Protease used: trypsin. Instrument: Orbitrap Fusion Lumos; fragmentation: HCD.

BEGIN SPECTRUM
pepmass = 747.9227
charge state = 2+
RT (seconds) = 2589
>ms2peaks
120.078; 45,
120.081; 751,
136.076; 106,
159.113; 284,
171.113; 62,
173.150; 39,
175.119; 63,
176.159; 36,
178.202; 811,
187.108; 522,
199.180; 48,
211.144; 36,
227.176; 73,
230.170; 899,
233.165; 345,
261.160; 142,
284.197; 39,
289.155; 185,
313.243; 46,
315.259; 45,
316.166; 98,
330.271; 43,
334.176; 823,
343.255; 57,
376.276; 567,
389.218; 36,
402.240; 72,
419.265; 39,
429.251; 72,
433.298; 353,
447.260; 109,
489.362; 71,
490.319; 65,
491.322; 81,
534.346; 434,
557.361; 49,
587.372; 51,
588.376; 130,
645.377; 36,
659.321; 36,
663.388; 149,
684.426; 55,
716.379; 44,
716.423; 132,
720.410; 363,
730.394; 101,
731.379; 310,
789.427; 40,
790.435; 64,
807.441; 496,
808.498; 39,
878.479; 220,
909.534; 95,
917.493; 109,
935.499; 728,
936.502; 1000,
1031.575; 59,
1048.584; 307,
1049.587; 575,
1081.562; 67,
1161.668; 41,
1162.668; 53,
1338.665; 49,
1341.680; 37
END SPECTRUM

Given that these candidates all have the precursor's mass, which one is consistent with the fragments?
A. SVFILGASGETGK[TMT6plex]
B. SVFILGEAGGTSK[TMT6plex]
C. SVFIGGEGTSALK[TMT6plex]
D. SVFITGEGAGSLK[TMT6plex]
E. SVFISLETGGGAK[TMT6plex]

Choice A, SVFILGASGETGK[TMT6plex]. A count of matched b and y ions gives 13 for A, 8 for B, 7 for C, 7 for D and 6 for E.

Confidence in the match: confident
Fragment matches: imm F 120.081, a2 159.113, int LG 171.113, b2 187.108, int IL-CO 199.180, int IL 227.176, tag ion 230.170, int FI-CO 233.165, int FI 261.160, int ILG 284.197, b3-H2O 316.166, b3 334.176, y1 376.276, a4 419.265, b4-H2O 429.251, y2 433.298, b4 447.260, y3 534.346, y4-H2O 645.377, y4 663.388, y5 720.410, y6-H2O 789.427, y6 807.441, y7 878.479, y8-H2O 917.493, y8 935.499, y9 1048.584, y10 1161.668, y10 13C 1162.668